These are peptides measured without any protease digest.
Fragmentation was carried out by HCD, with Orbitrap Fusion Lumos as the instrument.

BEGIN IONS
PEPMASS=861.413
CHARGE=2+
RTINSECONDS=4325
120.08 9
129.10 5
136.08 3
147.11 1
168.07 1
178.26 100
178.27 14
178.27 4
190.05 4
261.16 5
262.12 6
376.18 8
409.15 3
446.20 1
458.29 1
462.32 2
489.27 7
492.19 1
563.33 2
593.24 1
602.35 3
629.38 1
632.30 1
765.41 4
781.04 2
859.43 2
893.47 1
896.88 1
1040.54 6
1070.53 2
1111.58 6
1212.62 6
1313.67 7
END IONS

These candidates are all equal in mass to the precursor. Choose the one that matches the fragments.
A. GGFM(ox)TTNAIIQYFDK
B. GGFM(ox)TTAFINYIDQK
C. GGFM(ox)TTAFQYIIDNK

Choice C, GGFM(ox)TTAFQYIIDNK. A count of matched b and y ions gives 6 for A, 8 for B and 13 for C.

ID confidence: 99%
Marked peaks:
147.11	y1
261.16	y2
376.18	y3
489.27	y4
602.35	y5
765.41	y6
893.47	y7
1040.54	y8
1111.58	y9
1212.62	y10
1313.67	y11
262.12	b3
409.15	b4
129.10	y1-H2O
446.20	b5-CH4SO
492.19	b5-H2O
593.24	b6-H2O
120.08	F immonium
136.08	Y immonium